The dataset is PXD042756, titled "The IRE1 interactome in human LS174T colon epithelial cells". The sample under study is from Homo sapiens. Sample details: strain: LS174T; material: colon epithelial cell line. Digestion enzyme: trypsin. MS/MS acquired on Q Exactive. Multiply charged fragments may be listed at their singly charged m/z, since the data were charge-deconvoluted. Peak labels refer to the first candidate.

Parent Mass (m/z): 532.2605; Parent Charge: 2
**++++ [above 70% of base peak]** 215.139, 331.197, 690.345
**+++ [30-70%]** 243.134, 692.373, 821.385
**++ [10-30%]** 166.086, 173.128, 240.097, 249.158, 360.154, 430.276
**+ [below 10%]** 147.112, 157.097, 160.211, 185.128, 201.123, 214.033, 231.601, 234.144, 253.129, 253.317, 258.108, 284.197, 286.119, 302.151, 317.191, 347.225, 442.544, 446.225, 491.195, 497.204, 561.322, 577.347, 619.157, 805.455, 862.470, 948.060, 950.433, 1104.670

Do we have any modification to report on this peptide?
No, none to report.

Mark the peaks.
147.112 is y1, 234.144 is y2, 331.197 is y3, 446.225 is y4, 690.345 is y6, 821.385 is y7, 950.433 is y8, 243.134 is b2, 215.139 is a2, 360.154 is internal-PFD, 491.195 is internal-MPFD

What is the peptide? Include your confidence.
1. IEMPFDPSK - almost certain, 99%

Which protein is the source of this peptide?
Filamin-B (FLNB, O75369), residues 1127 to 1135.

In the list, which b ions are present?
b2.

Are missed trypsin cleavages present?
No missed sites.

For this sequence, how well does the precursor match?
The calculated m/z is 532.2601, so the error is +0.8 ppm.